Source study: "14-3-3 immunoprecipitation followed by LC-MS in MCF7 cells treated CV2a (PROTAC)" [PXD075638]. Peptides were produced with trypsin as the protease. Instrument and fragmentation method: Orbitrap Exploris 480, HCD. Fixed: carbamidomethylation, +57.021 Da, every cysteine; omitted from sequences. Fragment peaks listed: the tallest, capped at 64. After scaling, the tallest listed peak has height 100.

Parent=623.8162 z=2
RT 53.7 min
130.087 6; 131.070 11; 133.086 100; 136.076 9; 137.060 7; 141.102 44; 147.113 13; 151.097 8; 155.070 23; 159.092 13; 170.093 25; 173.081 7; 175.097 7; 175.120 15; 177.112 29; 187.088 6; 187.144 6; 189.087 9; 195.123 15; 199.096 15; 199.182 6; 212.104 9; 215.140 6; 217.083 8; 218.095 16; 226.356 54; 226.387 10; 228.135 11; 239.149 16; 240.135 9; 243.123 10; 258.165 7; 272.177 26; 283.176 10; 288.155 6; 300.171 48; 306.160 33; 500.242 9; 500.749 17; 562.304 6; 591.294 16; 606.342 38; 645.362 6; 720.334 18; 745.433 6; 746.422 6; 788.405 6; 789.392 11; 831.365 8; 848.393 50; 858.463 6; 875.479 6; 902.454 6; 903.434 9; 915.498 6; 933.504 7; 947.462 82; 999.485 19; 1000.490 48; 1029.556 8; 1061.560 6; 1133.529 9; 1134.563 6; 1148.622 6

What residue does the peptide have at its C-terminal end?
R (arginine).

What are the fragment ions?
159.092 → immonium W
175.120 → y1+
272.177 → a2+
300.171 → b2+
306.160 → y2+
591.294 → y5+
720.334 → y6+
831.365 → y7-NH3+
848.393 → y7+
947.462 → y8+

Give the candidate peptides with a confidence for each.
IWVQEGLDMR (confident, 99%)

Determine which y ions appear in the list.
y1, y2, y5, y6, y7 and y8.

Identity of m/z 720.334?
That peak, m/z 720.334, is y6+: the last 6 residues (EGLDMR), charge 1+.

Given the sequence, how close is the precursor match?
Since the calculated m/z is 623.8161, the error works out to +0.2 ppm.